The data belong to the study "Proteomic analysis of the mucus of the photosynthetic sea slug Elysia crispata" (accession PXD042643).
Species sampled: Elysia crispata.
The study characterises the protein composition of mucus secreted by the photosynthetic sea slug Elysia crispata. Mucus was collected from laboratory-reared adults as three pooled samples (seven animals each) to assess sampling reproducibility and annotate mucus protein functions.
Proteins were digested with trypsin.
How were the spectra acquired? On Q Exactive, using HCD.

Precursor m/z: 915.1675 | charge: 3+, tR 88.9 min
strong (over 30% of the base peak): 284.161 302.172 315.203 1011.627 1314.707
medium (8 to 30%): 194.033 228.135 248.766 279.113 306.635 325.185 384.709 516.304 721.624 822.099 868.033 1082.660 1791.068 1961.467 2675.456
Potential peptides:
* STLITDGSSPINLFNTASGLIGGLVPAK, 60%
Observed mass: 2742.481 Da
What each peak is:
  315.203 y3+
  1011.627 y11+
  1082.660 y12+
  302.172 b3+
  516.304 b5+
  284.161 b3-H2O+
  228.135 int(IN)
  325.185 int(PIN)